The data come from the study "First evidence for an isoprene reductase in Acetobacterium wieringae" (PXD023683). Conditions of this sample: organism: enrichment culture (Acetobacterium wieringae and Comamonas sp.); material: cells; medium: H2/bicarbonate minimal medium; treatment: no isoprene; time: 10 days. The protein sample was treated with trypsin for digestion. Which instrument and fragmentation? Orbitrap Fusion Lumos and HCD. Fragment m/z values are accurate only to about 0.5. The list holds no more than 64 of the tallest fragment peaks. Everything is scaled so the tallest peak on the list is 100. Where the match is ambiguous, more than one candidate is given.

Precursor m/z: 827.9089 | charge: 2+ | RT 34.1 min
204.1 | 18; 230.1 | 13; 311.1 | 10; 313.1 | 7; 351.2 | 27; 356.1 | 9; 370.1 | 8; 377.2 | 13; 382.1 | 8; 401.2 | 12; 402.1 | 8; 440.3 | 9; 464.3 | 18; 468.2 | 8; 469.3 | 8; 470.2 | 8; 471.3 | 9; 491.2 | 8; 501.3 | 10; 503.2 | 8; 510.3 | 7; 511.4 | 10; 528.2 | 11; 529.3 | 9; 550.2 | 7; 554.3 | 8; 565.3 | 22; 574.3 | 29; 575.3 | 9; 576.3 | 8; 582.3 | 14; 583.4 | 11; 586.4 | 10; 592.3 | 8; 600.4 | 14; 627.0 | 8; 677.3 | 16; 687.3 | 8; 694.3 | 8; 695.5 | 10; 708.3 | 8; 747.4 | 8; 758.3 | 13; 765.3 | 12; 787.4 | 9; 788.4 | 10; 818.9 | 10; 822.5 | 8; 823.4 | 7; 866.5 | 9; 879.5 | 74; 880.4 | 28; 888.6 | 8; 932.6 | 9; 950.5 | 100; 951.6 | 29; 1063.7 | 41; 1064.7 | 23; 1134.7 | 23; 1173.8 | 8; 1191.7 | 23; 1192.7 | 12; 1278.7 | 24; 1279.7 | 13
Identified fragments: y2 204.1, y3 351.2, y5 565.3, y6 694.3, y7 765.3, y8 822.5, y9 879.5, y9^2 440.3, y10 950.5, y11 1063.7, y12 1134.7, y13 1191.7, y14 1278.7, b3 230.1, b4 377.2, b7 592.3, y7-H2O 747.4, b6-H2O 503.2, b7-H2O 574.3, b8-H2O 687.3, b9-H2O 758.3, y4 or b5 464.3, a8 or y6-NH3 677.3, precursor-H2O^2 818.9, b7-H2O+i 575.3, y9+i 880.4, y10+i 951.6, y11+i 1064.7, y13+i 1192.7, y14+i 1279.7
ID: TAGM[+15.9949]SGAIAGGAETLFGK
Confidence in the match: secure
Runners-up: -
Modified residues: oxidation on M4; Monoisotopic mass: 1653.8032 Da; Explained intensity: 68%; Bonds covered: 13 of 17; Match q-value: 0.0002; Measured neutral mass: 1653.803 Da; Stretches of unproven order: T1-G3, T14-L15, G17-K18